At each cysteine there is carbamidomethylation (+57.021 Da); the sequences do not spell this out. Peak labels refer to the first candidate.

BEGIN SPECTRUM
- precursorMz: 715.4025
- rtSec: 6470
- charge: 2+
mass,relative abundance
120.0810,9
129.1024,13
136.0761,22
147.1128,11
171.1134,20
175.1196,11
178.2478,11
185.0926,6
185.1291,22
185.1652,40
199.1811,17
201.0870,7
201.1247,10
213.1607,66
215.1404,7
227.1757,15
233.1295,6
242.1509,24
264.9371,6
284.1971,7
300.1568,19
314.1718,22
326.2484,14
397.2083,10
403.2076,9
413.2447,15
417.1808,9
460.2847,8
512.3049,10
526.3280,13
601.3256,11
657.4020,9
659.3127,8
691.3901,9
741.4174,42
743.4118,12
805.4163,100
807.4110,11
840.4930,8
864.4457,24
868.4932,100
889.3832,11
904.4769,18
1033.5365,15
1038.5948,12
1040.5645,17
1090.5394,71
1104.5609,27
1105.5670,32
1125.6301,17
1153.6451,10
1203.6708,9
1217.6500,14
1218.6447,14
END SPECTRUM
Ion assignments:
147.11: y1 +K
460.28: y4 +ALE
805.42: y7 +PTM[Oxidation]
403.21: y7^2
904.48: y8 +V
1033.54: y9 +E
1104.56: y10 +A
1217.65: y11 +I
213.16: b2 +VL
326.25: b3 +I
526.33: b5 +AE
129.10: y1-H2O
741.42: y7-CH4SO
1040.56: y10-CH4SO
1153.65: y11-CH4SO
185.17: a2
300.16: int(AEV)
314.17: int(IAE)
397.21: int(AEVP)
413.24: int(IAEV)
417.18: int(PTM[Oxidation]A)
659.31: int(PTM[Oxidation]ALE)
1105.57: y10 M+1
1218.64: y11 M+1
Sequences that fit:
#1 VLIAEVPTM[Oxidation]ALEK: 0.99
Monoisotopic mass: 1428.7898 Da
Precursor mass error: +0.4 ppm
Share of listed intensity explained: 51%
Bond coverage: 7 of 12
Protein: DNA-directed RNA polymerases I and III subunit RPAC1 (rpac-40, Q9UAY9)
Location: 86-98
Protein's organism: Caenorhabditis elegans
Residues whose order the peaks leave open: V1-L2, P7-M9, A10-E12

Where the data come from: Source organism: Caenorhabditis elegans. Recorded for this sample: material: whole body; genotype: wild type; treatment: Escherichia coli OP50 (control); time: 12 h post L4 (young adult); medium: peptone-free medium plates. The digestion used trypsin. Spectra were acquired by HCD fragmentation; the instrument was Orbitrap Fusion Lumos.